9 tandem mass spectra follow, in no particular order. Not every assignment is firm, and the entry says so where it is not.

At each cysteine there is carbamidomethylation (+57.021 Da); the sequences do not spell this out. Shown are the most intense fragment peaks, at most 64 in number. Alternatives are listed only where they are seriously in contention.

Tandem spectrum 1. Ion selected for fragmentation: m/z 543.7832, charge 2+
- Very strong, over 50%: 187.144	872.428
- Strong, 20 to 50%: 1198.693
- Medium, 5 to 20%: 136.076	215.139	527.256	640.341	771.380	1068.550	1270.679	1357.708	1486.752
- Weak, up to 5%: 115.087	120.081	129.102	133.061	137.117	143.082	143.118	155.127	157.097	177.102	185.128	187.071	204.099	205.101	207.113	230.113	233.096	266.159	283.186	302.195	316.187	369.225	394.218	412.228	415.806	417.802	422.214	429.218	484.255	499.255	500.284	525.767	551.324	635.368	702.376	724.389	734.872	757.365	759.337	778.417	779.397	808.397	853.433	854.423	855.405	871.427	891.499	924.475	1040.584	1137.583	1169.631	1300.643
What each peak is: 155.13 [y1], 283.19 [y2], 412.23 [y3], 527.26 [y4], 640.34 [y5], 771.38 [y6], 872.43 [y7], 215.14 [b2], 316.19 [b3], 137.12 [y1-H2O], 266.16 [y2-NH3], 394.22 [y3-H2O], 854.42 [y7-H2O], 855.41 [y7-NH3], 484.26 [y8-H2O^2+], 429.22 [b4-H2O], 187.14 [a2], 205.10 [int(TM-CO)], 233.10 [int(TM)]
Potential peptides:
* TITMLDEQK(+8) (confident)
Formula: C39[13C]6H79N9[15N]2O17S | Monoisotopic mass: 1085.5518 Da | Bond coverage: 7 of 8 | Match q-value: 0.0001 | Residues the ladder does not order: T1-I2

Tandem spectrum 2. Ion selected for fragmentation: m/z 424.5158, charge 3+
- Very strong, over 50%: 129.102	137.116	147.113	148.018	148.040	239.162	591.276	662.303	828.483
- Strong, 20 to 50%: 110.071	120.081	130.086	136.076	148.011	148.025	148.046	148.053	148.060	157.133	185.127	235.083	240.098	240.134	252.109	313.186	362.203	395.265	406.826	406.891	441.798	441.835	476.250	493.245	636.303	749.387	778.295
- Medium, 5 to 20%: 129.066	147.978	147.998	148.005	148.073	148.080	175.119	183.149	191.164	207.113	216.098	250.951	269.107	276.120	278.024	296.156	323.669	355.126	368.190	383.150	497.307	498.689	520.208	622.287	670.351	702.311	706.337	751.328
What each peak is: 147.11 [y1], 362.20 [y3], 493.25 [y4], 622.29 [y5], 751.33 [y6], 252.11 [b2], 383.15 [b3], 520.21 [b4], 778.30 [b6], 498.69 [b8^2+], 129.10 [y1-H2O], 130.09 [y1-NH3], 235.08 [b2-NH3], 110.07 [imm(H)]
Potential peptides:
* NHMHEEMSQK selected as M+1 (confident)
Formula: C50H79N17O18S2 | Monoisotopic mass: 1269.5230 Da | Bond coverage: 8 of 9 | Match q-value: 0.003 | Residues the ladder does not order: N1-H2

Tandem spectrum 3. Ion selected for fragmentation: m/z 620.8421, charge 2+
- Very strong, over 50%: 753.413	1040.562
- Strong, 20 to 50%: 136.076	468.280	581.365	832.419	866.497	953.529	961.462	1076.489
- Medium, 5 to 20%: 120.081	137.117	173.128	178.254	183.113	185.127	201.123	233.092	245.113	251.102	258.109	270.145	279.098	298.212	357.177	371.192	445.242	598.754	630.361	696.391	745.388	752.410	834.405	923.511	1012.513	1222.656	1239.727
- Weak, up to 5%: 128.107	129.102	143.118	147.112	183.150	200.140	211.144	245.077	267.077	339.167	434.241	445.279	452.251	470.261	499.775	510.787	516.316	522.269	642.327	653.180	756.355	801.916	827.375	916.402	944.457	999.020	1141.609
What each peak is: 185.13 [y1], 468.28 [y4], 581.37 [y5], 696.39 [y6], 753.41 [y7], 866.50 [y8], 953.53 [y9], 1040.56 [y10], 1141.61 [y11], 201.12 [b2], 183.11 [b2-H2O], 270.15 [b3-H2O], 357.18 [b4-H2O], 470.26 [b5-H2O], 173.13 [a2], 183.15 [int(IP-CO)], 211.14 [int(IP)]
Potential peptides:
* VTSSLGDIPVSR(+10) (confident)
Formula: C46[13C]6H91N11[15N]4O19 | Monoisotopic mass: 1239.6698 Da | Bond coverage: 9 of 11 | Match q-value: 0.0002 | Residues the ladder does not order: P9-S11

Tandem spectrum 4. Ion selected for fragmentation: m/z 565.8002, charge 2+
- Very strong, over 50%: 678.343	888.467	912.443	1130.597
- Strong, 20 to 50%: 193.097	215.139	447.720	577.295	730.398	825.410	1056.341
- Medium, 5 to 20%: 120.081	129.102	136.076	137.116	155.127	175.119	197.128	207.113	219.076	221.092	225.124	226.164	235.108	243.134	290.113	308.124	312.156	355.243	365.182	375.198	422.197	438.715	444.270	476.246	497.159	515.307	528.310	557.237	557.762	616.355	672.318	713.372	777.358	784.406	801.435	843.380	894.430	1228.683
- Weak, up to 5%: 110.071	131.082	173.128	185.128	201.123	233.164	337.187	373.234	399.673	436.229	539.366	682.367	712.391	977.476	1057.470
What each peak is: 155.13 [y1], 226.16 [y2], 373.23 [y3], 444.27 [y4], 515.31 [y5], 616.36 [y6], 730.40 [y7], 801.44 [y8], 888.47 [y9], 243.13 [b2], 137.12 [y1-H2O], 712.39 [y7-H2O], 713.37 [y7-NH3], 784.41 [y8-NH3], 436.23 [y9-NH3^2+], 225.12 [b2-H2O], 312.16 [b3-H2O], 215.14 [a2], 1130.60 [precursor], 120.08 [imm(F)]
Potential peptides:
* ELSANTAAFAK(+8) (confident)
Formula: C43[13C]6H79N11[15N]2O17 | Monoisotopic mass: 1129.5859 Da | Bond coverage: 9 of 10 | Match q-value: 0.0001 | Residues the ladder does not order: E1-L2

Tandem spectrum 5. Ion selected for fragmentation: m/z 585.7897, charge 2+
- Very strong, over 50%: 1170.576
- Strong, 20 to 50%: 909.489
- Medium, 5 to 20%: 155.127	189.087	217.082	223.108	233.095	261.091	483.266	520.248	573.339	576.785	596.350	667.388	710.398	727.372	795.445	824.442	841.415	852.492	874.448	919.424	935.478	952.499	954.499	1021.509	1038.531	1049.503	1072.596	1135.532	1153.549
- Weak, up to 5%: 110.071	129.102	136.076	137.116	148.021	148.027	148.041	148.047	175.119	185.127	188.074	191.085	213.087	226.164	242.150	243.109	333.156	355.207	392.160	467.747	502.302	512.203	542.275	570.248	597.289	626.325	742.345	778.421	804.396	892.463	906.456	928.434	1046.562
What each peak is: 185.13 [y1], 502.30 [y4], 573.34 [y5], 710.40 [y6], 824.44 [y7], 952.50 [y8], 542.28 [y9^2+], 935.48 [y8-NH3], 191.09 [a2], 576.79 [precursor-H2O^2+], 1170.58 [precursor], 110.07 [imm(H)]
Potential peptides:
* SMQNHAAVFR(+10) (probable)
Formula: C43[13C]6H77N13[15N]4O14S | Monoisotopic mass: 1169.5639 Da | Bond coverage: 7 of 9 | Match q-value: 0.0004 | Residues the ladder does not order: A7-F9

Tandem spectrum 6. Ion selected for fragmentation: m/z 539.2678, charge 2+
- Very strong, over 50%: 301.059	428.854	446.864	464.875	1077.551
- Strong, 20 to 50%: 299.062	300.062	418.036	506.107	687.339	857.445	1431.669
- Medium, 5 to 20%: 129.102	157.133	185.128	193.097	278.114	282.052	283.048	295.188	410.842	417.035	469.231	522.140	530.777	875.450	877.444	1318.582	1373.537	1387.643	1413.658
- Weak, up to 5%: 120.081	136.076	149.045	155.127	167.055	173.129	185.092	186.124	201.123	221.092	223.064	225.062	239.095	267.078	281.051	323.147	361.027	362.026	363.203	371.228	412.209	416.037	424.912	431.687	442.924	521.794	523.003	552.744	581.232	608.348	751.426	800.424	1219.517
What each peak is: 155.13 [y1], 412.21 [y3], 469.23 [y4], 687.34 [y6], 800.42 [y7], 857.45 [y8], 221.09 [b2], 278.11 [b3], 193.10 [a2], 120.08 [imm(F)], 136.08 [imm(Y)]
Potential peptides:
* GYGLFAGPCK(+8) (likely)

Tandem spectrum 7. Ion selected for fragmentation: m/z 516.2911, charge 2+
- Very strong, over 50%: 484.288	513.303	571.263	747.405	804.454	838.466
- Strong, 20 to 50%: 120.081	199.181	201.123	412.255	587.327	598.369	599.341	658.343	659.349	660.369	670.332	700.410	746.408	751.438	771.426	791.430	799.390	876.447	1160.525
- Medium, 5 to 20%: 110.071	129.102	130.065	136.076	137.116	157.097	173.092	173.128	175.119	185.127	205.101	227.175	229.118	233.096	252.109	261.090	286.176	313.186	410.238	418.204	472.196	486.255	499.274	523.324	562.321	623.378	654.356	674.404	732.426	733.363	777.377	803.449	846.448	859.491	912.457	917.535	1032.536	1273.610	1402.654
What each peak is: 185.13 [y1], 486.26 [y4], 599.34 [y5], 746.41 [y6], 859.49 [y7], 173.09 [b2], 286.18 [b3], 700.41 [b7-H2O], 120.08 [imm(F)]
Potential peptides:
* TALFLATER(+10) (likely)

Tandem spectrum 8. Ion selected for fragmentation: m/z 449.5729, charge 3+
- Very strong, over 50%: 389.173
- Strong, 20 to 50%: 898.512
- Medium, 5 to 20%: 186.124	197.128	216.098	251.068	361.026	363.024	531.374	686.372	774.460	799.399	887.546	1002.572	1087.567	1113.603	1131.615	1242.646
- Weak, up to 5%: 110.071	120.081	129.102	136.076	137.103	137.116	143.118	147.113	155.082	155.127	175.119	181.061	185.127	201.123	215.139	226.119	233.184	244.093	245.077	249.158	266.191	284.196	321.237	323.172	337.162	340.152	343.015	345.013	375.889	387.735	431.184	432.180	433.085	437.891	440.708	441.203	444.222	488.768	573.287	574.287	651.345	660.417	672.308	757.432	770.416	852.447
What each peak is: 185.13 [y1], 321.24 [y2], 531.37 [y4], 266.19 [y4^2+], 660.42 [y5], 774.46 [y6], 387.74 [y6^2+], 887.55 [y7], 1002.57 [y8], 1131.62 [y9], 216.10 [b2], 757.43 [y6-NH3], 1113.60 [y9-H2O], 1242.65 [y10-NH3], 573.29 [b10-NH3^2+]
Potential peptides:
* SQEDLNEPIK(+8)R(+10) (confident)
Formula: C43[13C]12H93N11[15N]6O21 | Monoisotopic mass: 1345.6957 Da | Bond coverage: 8 of 10 | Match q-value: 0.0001 | Residues the ladder does not order: S1-Q2, P8-I9

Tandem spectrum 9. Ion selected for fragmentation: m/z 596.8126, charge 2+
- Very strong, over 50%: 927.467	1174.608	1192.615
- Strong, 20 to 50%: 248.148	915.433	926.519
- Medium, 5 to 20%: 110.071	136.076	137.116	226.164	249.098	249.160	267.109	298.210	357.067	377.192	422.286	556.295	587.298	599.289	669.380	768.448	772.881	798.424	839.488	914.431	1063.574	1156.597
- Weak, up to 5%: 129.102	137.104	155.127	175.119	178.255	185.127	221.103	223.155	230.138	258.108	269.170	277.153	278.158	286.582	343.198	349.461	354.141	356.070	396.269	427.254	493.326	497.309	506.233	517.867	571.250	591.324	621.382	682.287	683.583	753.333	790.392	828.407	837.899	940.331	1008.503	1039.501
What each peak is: 185.13 [y1], 298.21 [y2], 427.25 [y3], 556.30 [y4], 669.38 [y5], 798.42 [y6], 927.47 [y7], 1063.57 [y8], 1008.50 [b8], 248.15 [b2-H2O], 377.19 [b3-H2O], 506.23 [b4-H2O], 1192.62 [precursor]
Potential peptides:
* EK(+8)EELEEIR(+10) (confident)
Formula: C37[13C]12H83N7[15N]6O20 | Monoisotopic mass: 1191.6102 Da | Bond coverage: 8 of 8 | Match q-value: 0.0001 | Residues the ladder does not order: none

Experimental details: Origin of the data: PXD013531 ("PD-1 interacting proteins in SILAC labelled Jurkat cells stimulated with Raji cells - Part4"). Species: Homo sapiens. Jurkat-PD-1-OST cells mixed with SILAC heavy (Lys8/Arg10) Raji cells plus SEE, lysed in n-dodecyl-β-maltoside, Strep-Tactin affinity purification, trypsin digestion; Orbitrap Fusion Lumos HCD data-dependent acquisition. Digestion: trypsin. The mass spectrometer was Orbitrap Fusion Lumos. Fragment peaks have been charge-reduced to 1+ wherever their charge could be determined.